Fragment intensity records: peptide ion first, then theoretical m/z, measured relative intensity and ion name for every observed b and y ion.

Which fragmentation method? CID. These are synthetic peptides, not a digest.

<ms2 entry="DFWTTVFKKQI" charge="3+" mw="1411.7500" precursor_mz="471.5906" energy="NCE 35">
<mzs>132.102 260.160 263.103 332.213 381.747 388.255 432.271 449.182 482.795 513.258 516.350 550.230 575.835 641.335 649.369 651.277 663.419 750.346 762.487 863.535 897.414 964.583</mzs>
<intensities>1 2 74 3 3 2 19 19 108 1 1 2 1000 6 4 2 2 1 2 1 1 1</intensities>
<ann>"y1" "y2" "b2" "y5^2+" "y6^2+" "y3" "y7^2+" "b3" "y8^2+" "b8^2+" "y4" "b4" "y9^2+" "b10^2+" "y10^2+" "b5" "y5" "b6" "y6" "y7" "b7" "y8"</ann>
</ms2>

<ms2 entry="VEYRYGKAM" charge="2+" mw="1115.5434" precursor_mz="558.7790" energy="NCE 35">
<mzs>221.095 229.118 349.190 356.177 363.192 392.182 406.212 444.723 448.735 484.253 509.245 548.283 569.275 711.346 725.376 768.367 888.440 896.462 967.500 1017.482</mzs>
<intensities>93 123 66 11 9 47 32 692 182 1000 95 75 24 50 242 72 274 301 28 30</intensities>
<ann>"y2" "b2" "y3" "b5^2+" "y6^2+" "b3" "y4" "y7^2+" "b7^2+" "b8^2+" "y8^2+" "b4" "y5" "b5" "y6" "b6" "y7" "b7" "b8" "y8"</ann>
</ms2>

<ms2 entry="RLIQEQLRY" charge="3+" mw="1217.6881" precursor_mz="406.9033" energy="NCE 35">
<mzs>182.081 192.142 226.137 256.171 270.192 290.166 320.692 338.182 354.687 383.277 384.722 418.717 441.264 451.266 475.259 511.335 519.314 531.801 579.325 640.378 708.367 768.436 836.426</mzs>
<intensities>236 32 64 549 205 166 457 354 106 727 665 86 202 1000 25 557 545 19 509 135 266 45 4</intensities>
<ann>"y1" "b3^2+" "y3^2+" "b4^2+" "b2" "y4^2+" "b5^2+" "y2" "y5^2+" "b3" "b6^2+" "y6^2+" "b7^2+" "y3" "y7^2+" "b4" "b8^2+" "y8^2+" "y4" "b5" "y5" "b6" "y6"</ann>
</ms2>

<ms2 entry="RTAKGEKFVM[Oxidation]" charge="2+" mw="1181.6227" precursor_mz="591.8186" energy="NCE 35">
<mzs>166.053 258.156 265.122 322.180 329.193 335.167 386.227 412.190 457.288 463.244 509.296 513.768 514.310 540.285 643.352 669.328 726.349 771.447 854.444 918.516 925.481 1017.584 1026.529</mzs>
<intensities>21 10 369 19 121 13 18 39 36 73 1000 66 43 406 541 18 58 24 37 405 25 436 12</intensities>
<ann>"y1" "b2" "y2" "b6^2+" "b3" "y5^2+" "b7^2+" "y3" "b4" "y8^2+" "b9^2+" "y9^2+" "b5" "y4" "b6" "y5" "y6" "b7" "y7" "b8" "y8" "b9" "y9"</ann>
</ms2>

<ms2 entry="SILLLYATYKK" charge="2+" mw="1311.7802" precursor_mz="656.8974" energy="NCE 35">
<mzs>201.123 275.208 314.207 387.213 427.292 438.271 443.755 500.297 539.319 540.376 556.839 583.845 610.356 613.381 703.439 773.419 774.476 875.524 886.503 999.587 1038.587 1112.671 1166.682</mzs>
<intensities>110 28 356 4 235 85 49 225 210 135 930 12 333 64 40 1000 389 26 915 513 22 352 15</intensities>
<ann>"b2" "y2" "b3" "y6^2+" "b4" "y3" "y7^2+" "y8^2+" "y4" "b5" "y9^2+" "b10^2+" "y5" "y10^2+" "b6" "y6" "b7" "b8" "y7" "y8" "b9" "y9" "b10"</ann>
</ms2>

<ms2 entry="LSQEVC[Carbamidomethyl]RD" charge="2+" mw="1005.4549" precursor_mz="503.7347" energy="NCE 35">
<mzs>201.123 275.126 290.146 329.182 403.677 437.216 447.193 450.177 458.225 549.245 557.293 678.288 717.324 806.346 873.425 893.378</mzs>
<intensities>156 66 306 53 871 455 317 1000 330 589 293 629 89 359 9 166</intensities>
<ann>"b2" "y4^2+" "y2" "b3" "y6^2+" "b7^2+" "y7^2+" "y3" "b4" "y4" "b5" "y5" "b6" "y6" "b7" "y7"</ann>
</ms2>

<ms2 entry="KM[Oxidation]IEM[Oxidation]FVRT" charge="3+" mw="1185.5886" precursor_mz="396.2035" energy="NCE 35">
<mzs>120.066 138.572 188.121 195.114 259.636 261.655 276.138 276.167 333.153 335.173 375.235 389.222 399.694 406.688 456.222 456.236 518.264 522.303 529.754 534.272 665.300 669.339 798.381 812.368</mzs>
<intensities>34 1 7 4 21 50 124 124 410 120 1000 27 1 65 43 43 88 337 20 64 87 12 1 18</intensities>
<ann>"y1" "b2^2+" "y3^2+" "b3^2+" "b4^2+" "y4^2+" "b2" "y2" "b5^2+" "y5^2+" "y3" "b3" "y6^2+" "b6^2+" "b7^2+" "y7^2+" "b4" "y4" "y8^2+" "b8^2+" "b5" "y5" "y6" "b6"</ann>
</ms2>